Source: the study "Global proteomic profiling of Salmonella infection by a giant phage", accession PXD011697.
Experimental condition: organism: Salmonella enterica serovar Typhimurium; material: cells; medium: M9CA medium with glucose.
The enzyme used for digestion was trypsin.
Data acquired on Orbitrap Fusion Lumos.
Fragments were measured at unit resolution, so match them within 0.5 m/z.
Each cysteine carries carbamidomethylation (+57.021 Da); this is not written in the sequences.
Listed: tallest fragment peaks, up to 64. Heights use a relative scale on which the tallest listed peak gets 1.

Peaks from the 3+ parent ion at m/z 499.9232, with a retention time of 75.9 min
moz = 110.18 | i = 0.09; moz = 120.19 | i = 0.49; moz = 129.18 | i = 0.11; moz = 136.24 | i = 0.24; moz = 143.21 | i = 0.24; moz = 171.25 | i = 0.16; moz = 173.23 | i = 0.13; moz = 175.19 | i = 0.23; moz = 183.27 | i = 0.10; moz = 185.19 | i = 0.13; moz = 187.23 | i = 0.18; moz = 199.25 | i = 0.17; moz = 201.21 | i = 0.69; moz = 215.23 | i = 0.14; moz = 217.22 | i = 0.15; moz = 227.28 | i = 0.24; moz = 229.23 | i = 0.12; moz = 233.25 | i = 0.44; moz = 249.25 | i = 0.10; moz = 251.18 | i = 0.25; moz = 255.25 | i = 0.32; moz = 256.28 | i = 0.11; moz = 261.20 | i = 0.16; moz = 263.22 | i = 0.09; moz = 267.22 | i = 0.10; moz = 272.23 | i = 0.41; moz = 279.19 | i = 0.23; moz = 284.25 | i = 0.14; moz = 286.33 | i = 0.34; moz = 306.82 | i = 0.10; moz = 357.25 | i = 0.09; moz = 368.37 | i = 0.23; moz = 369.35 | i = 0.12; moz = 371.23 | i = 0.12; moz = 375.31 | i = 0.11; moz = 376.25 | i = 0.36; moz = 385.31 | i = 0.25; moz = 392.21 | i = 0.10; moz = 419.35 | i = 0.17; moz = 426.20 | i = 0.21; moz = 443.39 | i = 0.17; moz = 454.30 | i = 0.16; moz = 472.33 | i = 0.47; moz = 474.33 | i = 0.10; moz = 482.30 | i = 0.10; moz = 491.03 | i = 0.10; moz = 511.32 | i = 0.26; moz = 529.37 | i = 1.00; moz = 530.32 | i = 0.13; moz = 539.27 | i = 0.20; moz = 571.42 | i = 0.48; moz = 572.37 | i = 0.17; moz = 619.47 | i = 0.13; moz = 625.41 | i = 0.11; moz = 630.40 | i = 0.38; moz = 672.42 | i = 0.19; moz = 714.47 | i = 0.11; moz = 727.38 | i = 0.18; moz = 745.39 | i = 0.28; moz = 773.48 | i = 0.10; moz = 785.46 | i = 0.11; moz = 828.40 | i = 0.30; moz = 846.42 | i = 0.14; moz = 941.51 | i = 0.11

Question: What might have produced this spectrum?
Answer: LFDYLTDTGSLPR
P(correct): 0.99

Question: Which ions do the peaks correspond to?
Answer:
175.19 → y1
272.23 → y2
385.31 → y3
472.33 → y4
529.37 → y5
630.40 → y6
745.39 → y7
846.42 → y8
619.47 → y11 2+
261.20 → b2
376.25 → b3
539.27 → b4
454.30 → y4-H2O
233.25 → a2
368.37 → b6-H2O 2+ or y3-NH3
511.32 → y5-H2O or a4
120.19 → imm. F
136.24 → imm. Y
530.32 → y5 isotope

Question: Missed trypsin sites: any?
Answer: None present.

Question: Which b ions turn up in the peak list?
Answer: b2, b3 and b4.